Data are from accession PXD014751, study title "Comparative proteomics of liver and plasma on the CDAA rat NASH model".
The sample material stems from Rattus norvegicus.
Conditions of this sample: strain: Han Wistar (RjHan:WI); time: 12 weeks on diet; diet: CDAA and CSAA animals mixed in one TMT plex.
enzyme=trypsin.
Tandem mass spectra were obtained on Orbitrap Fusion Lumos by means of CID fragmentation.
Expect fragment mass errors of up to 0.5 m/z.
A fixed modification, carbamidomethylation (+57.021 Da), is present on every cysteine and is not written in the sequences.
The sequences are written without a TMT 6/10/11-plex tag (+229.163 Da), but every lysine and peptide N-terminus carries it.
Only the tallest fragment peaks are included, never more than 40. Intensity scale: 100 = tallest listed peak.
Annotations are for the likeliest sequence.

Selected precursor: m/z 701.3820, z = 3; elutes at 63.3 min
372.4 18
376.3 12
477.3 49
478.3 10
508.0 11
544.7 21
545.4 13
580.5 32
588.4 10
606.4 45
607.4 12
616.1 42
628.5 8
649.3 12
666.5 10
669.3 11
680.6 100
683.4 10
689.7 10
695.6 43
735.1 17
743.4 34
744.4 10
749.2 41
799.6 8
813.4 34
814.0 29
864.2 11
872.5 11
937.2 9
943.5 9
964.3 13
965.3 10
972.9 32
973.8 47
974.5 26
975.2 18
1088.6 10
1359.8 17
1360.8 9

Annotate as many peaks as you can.
376.3 y1, 477.3 y2, 606.4 y3, 743.4 y4, 372.4 y4^2, 872.5 y5, 943.5 y6, 508.0 y7^2, 1088.6 b5, 544.7 b5^2, 580.5 b6^2, 616.1 b7^2, 1359.8 b8, 680.6 b8^2, 749.2 b9^2, 813.4 b10^2, 864.2 b11^2, 588.4 y3-18, 695.6 precursor-18^3, 478.3 y2 M+1, 607.4 y3 M+1, 744.4 y4 M+1, 1360.8 b8 M+1

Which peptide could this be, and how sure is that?
KEENEAAEHETK
ID confidence: 99%
Runners-up: none found

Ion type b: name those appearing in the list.
b5, b6, b7, b8, b9, b10 and b11.

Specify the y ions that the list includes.
y1, y2, y3, y4, y5, y6 and y7.

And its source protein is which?
Solute carrier family 43, member 3 (Slc43a3, A0ABK0LPJ3), residues 290 to 301.